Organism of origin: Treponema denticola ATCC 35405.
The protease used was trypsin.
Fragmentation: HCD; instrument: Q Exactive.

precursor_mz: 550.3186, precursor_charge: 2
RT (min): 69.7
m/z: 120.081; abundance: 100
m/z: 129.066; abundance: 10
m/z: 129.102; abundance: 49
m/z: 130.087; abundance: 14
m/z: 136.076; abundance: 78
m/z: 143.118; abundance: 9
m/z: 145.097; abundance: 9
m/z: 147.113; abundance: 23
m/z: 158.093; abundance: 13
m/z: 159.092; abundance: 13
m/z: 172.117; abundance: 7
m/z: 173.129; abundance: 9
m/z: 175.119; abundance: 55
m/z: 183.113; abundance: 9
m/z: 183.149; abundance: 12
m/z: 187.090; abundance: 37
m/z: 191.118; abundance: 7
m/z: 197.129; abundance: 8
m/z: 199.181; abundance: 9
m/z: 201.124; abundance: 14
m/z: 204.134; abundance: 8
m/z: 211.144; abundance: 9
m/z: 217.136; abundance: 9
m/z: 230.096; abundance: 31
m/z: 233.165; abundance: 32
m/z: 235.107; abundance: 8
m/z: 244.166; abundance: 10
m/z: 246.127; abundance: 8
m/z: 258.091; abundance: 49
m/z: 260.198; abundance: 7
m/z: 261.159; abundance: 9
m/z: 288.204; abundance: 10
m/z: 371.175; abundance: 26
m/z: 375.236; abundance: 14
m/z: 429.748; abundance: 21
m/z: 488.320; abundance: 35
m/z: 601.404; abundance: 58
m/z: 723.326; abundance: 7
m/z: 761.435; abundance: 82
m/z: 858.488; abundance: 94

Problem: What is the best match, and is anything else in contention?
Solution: AGIPC[Carbamidomethyl]ILTVR (confidence 0.99)

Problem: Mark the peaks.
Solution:
y1	175.119
y3	375.236
y4	488.320
y5	601.404
y6	761.435
y7	858.488
y7²⁺	429.748
b2	129.066
y1-NH3	158.093
internal IPC[Carbamidomethyl]	371.175